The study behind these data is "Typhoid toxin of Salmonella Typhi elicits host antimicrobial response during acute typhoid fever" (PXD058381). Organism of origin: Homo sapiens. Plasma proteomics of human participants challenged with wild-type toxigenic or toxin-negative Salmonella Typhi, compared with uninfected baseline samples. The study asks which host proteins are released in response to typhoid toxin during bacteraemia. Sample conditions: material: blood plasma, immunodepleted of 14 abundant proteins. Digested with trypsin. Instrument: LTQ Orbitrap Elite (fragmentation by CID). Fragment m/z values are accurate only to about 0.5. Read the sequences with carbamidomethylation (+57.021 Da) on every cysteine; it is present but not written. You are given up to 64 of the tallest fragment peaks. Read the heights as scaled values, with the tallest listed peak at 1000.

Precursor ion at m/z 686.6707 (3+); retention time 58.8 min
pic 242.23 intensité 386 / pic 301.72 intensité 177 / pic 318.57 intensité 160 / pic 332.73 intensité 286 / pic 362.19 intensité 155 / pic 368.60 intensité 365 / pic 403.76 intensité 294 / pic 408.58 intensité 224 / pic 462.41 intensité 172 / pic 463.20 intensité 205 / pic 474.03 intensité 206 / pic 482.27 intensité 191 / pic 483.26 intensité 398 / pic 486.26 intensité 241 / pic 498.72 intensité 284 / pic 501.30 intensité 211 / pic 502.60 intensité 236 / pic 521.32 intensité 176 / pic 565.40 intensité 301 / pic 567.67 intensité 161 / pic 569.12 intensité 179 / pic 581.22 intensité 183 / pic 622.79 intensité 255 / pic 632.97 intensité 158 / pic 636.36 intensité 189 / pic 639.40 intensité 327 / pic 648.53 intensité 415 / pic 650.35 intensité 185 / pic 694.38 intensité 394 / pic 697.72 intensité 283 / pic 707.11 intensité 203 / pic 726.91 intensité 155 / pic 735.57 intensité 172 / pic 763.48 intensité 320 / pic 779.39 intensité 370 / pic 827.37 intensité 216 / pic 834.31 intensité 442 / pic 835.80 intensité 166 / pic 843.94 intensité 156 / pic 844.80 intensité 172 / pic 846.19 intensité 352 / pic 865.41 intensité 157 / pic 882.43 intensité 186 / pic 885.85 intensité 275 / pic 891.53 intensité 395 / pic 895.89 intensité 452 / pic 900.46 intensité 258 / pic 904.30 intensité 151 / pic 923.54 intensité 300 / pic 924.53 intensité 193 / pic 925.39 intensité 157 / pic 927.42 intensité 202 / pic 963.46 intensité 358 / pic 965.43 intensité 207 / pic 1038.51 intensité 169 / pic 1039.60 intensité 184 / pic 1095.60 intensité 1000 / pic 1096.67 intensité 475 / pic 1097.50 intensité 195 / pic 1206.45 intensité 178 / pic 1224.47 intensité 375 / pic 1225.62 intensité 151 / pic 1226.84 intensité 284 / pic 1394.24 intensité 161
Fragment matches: 501.30 y4; 763.48 y6; 923.54 y7; 462.41 y7^2; 1038.51 y8; 1095.60 y9; 1224.47 y10; 332.73 b5^2; 735.57 b6; 368.60 b6^2; 963.46 b8; 482.27 b8^2; 779.39 b13^2; 483.26 y4-H2O; 639.40 b11-H2O^2; 636.36 a5; 242.23 a2 or y2-H2O; 648.53 y5 or b11^2; 834.31 b7 or b14-H2O^2; 924.53 y7+i; 1096.67 y9+i; 1225.62 y10+i
Proposed sequence: [+27.9949]-QLKEHAVEGDCDFQLLK
Est. probability: 80%
Other possibilities: QLK[+27.9949]EHAVEGDCDFQLLK (10%)
Taxon: Homo sapiens
Precursor neutral mass: 2056.990 Da